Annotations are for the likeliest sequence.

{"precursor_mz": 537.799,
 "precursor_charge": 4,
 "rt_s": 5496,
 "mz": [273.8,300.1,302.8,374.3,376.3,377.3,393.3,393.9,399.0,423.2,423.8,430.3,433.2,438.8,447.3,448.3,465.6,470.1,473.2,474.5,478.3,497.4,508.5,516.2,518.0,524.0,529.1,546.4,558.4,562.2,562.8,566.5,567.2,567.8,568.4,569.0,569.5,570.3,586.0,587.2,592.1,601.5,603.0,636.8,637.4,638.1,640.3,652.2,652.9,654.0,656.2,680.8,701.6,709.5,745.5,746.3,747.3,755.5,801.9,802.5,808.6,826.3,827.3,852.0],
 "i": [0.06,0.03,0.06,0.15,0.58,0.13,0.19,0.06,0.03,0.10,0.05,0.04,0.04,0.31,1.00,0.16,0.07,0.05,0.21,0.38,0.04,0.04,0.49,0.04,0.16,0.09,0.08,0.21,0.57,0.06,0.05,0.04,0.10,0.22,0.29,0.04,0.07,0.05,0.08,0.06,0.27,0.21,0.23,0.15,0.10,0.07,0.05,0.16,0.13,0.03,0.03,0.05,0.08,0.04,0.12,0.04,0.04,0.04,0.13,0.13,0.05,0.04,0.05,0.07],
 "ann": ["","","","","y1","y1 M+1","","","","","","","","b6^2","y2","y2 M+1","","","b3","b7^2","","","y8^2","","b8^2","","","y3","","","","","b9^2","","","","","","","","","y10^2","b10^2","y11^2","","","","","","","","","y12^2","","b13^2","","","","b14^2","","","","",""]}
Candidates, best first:
1) [TMT6plex]-VGSNC[Carbamidomethyl]EASVAVGELVAK[TMT6plex] | confident, 99%
PTMs: a TMT 6/10/11-plex tag on the N-terminus, carbamidomethylation on C5 and a TMT 6/10/11-plex tag on K17; Elemental formula: C86[13C]8H160N22[15N]2O30S; Calculated monoisotopic mass: 2147.1662 Da; Explained intensity: 53%; Backbone bonds with an ion: 11 of 16; Order taken from the database: V1-S3, N4-C5, V11-E13

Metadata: Derived from Paulinella chromatophora. The sample: material: cells; channels: 10 differential centrifugation fractions plus whole cell lysate. Enzymatic digestion was performed using trypsin. Recorded with CID fragmentation (instrument: Orbitrap Fusion Lumos). Expect fragment mass errors of up to 0.5 m/z.